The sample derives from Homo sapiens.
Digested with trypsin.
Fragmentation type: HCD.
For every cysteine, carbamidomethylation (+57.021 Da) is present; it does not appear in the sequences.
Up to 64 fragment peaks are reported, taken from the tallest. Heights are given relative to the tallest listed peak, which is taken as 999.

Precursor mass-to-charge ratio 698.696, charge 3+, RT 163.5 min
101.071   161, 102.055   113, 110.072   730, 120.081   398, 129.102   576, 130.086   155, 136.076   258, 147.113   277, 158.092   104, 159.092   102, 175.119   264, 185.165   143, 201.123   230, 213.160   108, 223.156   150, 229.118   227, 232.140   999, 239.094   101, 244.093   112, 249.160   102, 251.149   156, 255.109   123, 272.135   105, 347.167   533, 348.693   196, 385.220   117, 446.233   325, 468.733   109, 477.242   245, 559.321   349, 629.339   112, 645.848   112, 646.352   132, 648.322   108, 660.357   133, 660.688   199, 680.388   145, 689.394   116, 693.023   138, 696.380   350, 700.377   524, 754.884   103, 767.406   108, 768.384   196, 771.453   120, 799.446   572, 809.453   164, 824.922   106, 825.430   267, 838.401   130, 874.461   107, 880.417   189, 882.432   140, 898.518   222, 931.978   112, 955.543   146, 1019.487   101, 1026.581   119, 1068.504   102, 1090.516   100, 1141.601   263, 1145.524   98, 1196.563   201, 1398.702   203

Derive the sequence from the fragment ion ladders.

Precursor m/z 698.696, charge 3+, neutral mass 2093.066 Da.

y-ion ladder, read starting at the C-terminus, from H2O plus a proton (19.018):
y1 175.119: +156.101 = R
y2 232.140: +57.021 = G
y3 347.167: +115.027 = perhaps D
y4 446.233: +99.066 = V
y5 559.321: +113.088 = L/I
y6 696.380: +137.059 = H
y7 825.430: +129.050 = E
y9 1068.504: +243.074 = a gap that could be D + Q, or E + N
y? 1196.563: +128.059 = a gap that could be Q, or A + G
From the final y ion to the whole peptide (MH+): 897.51 = a stretch of undetermined residues

b ions, from the N-terminus, starting at a proton (1.007):
b2 272.135: +271.128 = a gap that could be D + R
b3 385.220: +113.085 = L/I
b5 629.339: +244.119 = a gap that could be F + P, or L/I + M
b6 700.377: +71.038 = A
b7 799.446: +99.069 = V
b8 898.518: +99.072 = V
b9 955.543: +57.025 = G
b10 1026.581: +71.038 = A
b11 1141.601: +115.020 = D
b13 1398.702: +257.101 = a gap that could be A + W, or C(+57.02) + P, or E + Q

Across the two ladders, b 1141.601 to the complement of y 825.430: 128.05 = Q

What the steps support is [271.128 Da]L[244.119 Da]AVVGADQEHLV[115.027 Da]GR; they leave the rest open. L stands for leucine or isoleucine, which have the same mass.

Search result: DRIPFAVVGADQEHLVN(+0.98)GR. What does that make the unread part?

271.128 Da is DR, whose residues add up to 271.128.
244.119 Da is PF, whose residues add up to 244.121.
115.027 Da is N(+0.98), whose residues add up to 115.027.
The whole peptide comes to 2093.065 Da, against 2093.066 measured.

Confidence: near certain, 99%
Labelled peaks: imm Q = 101.071, imm E = 102.055, imm H = 110.072, imm F = 120.081, y1-NH3 = 158.092, y1 = 175.119, internal LV-CO = 185.165, internal LV = 213.160, internal HL-CO = 223.156, y2 = 232.140, internal DQ = 244.093, internal HL = 251.149, b2-NH3 = 255.109, b2 = 272.135, y3 = 347.167, y6^2+ = 348.693, b3 = 385.220, y4 = 446.233, y8-NH3^2+ = 468.733, y8^2+ = 477.242, y5 = 559.321, b5 = 629.339, y12^2+ = 648.322, y18^3+ = 660.357, y18^3+ iso1 = 660.688, precursor-NH3^3+ = 693.023, y6 = 696.380, b6 = 700.377, b14^2+ = 768.384, a7 = 771.453, b7 = 799.446, b15^2+ = 824.922, y7 = 825.430, b16^2+ = 874.461, b8 = 898.518, b17^2+ = 931.978, b9 = 955.543, b10 = 1026.581, y9 = 1068.504, b11 = 1141.601, y11 = 1196.563, b13 = 1398.702